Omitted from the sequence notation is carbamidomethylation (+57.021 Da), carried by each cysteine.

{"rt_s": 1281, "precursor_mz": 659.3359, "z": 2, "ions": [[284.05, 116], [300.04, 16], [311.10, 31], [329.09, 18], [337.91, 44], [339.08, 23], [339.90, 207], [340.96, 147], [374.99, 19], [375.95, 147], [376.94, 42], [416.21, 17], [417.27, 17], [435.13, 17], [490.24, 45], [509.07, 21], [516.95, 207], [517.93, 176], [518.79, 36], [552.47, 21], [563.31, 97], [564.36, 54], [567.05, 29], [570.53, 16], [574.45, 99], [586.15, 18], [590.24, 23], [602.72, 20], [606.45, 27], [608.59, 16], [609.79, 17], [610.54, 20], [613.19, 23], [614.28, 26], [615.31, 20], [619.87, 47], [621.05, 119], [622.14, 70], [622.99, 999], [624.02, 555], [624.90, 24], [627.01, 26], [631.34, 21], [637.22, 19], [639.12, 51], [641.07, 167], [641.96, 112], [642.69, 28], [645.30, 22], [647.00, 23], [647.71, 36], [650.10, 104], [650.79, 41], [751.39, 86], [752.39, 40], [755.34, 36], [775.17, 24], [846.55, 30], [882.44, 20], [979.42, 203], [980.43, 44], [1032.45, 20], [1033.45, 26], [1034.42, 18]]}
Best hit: LGPAPGAASSSSSTK
Match probability: 90%
Modifications: none; Calculated mass: 1316.6572 Da; Mass error: +0.0 ppm; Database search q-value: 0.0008; Order not fixed by the main ion series: L1-G2, P3-A4, G6-S10, S11-K15
Fragment annotation: 516.95 y12-H2O 2+, 979.42 y11, 650.10 parent-H2O 2+, 574.45 y13 2+, 490.24 y11 2+, 980.43 y11 isotope, 311.10 a4, 1033.45 y12-NH3, 509.07 y5, 882.44 y10, 1034.42 y12-NH3 isotope

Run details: The digestion used trypsin. The peptide ions were fragmented by CID. MS2 resolution: low (0.5 m/z tolerance).